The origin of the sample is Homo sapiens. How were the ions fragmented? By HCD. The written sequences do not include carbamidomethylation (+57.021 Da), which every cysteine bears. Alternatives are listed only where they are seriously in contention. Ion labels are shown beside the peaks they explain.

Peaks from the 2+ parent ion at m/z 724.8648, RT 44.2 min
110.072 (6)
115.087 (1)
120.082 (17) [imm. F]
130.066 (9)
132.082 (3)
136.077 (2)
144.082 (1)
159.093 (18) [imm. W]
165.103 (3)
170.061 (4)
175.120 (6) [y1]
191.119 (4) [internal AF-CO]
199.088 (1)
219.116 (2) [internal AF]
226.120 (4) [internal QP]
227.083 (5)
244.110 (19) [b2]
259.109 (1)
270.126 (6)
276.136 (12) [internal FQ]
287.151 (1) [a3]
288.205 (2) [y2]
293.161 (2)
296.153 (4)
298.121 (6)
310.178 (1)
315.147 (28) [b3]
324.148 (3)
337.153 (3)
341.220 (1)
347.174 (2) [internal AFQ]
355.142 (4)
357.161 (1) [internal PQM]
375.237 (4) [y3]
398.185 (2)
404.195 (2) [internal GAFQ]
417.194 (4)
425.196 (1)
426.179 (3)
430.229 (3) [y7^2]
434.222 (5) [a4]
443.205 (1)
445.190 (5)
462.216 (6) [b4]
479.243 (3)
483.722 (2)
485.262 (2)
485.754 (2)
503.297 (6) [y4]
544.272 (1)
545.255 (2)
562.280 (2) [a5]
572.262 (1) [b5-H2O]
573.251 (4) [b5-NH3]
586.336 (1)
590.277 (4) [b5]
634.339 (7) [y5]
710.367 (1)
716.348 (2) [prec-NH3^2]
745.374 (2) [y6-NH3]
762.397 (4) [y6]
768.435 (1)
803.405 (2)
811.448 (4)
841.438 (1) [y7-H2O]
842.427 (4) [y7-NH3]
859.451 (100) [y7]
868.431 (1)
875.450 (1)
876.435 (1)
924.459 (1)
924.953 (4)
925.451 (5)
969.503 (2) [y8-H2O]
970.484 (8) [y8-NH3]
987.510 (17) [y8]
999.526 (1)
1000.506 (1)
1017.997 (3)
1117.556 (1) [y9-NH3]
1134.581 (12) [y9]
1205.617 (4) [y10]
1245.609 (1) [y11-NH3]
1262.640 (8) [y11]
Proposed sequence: WGAFQPQMQSLR
Assignment confidence: 99%
Modified residues: none
Molecular formula: C65H97N19O17S
Theoretical neutral mass: 1447.7031 Da
Share of listed intensity explained: 73%
Protein match: Beta-crystallin B1 (CRYBB1, P53674)
Protein positions: 219-230
Order taken from the database: none